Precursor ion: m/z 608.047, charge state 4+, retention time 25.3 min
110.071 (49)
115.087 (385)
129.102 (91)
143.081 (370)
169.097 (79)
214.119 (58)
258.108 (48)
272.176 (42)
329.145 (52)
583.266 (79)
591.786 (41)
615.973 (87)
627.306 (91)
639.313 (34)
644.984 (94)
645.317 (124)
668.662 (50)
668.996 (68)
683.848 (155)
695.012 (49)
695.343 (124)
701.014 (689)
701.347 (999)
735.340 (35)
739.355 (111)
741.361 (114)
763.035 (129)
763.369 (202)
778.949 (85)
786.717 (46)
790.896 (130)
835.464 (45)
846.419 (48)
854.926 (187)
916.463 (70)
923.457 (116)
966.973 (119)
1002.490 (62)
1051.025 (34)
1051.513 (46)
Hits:
  AAADPASHQVDIALTRNDGTCFR	0.99
PTMs: none
Formula: C101H161N33O35S
Monoisotopic mass: 2428.1554 Da
Share of listed intensity explained: 89%
Bonds covered: 15 of 22
Residues the ladder does not order: L14-D18, G19-T20, C21-R23
Ion assignments: 110.071 [imm H], 115.087 [a2], 143.081 [b2], 169.097 [internal PA], 214.119 [b3], 258.108 [internal AAD], 329.145 [b4], 583.266 [y5], 591.786 [y10^2], 615.973 [y16^3], 627.306 [y11^2], 644.984 [y17^3], 645.317 [y17^3 iso1], 668.662 [y18^3], 668.996 [b20^3], 683.848 [y12^2], 701.014 [y19^3], 701.347 [y19^3 iso1], 739.355 [y20^3], 741.361 [y13^2], 763.035 [y21^3], 763.369 [y21^3 iso1], 786.717 [y22^3], 790.896 [y14^2], 846.419 [y15-17^2], 854.926 [y15^2], 923.457 [y16^2], 966.973 [y17^2], 1002.490 [y18^2], 1051.025 [y19^2]

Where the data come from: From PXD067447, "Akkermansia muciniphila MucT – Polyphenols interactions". The sample was obtained from Akkermansia muciniphila ATCC BAA-835. Experimental condition: strain: MucT (ATCC BAA-835); material: cells; medium: basal medium; treatment: vehicle control; time: 21 h. Enzyme: trypsin. Instrument: Orbitrap Exploris 480; fragmentation: HCD.